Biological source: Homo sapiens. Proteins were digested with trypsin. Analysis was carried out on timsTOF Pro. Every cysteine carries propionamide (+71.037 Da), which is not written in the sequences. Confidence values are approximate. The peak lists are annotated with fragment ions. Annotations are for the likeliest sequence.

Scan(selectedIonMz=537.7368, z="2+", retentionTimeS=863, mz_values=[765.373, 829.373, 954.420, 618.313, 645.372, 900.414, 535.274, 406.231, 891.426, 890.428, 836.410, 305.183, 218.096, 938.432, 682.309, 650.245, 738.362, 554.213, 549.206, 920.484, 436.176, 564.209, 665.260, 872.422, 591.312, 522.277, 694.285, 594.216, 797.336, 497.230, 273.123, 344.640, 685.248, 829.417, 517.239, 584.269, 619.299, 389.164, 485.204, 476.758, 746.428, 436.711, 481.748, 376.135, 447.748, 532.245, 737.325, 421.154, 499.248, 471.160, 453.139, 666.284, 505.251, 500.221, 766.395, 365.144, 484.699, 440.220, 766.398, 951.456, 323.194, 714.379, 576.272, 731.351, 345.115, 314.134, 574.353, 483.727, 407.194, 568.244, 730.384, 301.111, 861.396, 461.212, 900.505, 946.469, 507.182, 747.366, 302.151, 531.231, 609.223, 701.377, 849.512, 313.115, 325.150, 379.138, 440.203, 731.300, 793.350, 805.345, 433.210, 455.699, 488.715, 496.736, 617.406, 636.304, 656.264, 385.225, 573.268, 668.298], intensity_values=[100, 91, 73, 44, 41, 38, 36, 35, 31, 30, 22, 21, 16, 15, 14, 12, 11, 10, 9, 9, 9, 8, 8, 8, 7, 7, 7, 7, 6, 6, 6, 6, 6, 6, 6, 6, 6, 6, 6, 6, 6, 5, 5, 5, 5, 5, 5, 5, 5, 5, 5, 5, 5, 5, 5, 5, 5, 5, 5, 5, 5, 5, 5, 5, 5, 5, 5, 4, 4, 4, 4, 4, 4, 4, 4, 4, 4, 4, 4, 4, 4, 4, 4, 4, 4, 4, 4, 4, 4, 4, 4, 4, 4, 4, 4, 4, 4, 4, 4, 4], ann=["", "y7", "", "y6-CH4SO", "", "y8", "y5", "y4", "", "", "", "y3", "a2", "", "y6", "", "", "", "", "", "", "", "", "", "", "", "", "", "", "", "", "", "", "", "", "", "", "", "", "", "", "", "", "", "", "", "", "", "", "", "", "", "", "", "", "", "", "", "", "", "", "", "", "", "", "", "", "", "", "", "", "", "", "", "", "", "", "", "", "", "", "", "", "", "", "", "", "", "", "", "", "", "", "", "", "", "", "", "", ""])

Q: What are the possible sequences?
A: CAFM[Oxidation]ETSAK
Confidence in the match: very high, 99%

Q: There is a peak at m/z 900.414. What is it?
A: The peak at m/z 900.414 is assigned to y8, which represents the last 8 residues (AFMETSAK), charge 1+.

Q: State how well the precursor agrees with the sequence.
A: The calculated m/z comes out at 537.7334, for an error of +6.4 ppm.

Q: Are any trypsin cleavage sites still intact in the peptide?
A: No missed cleavages.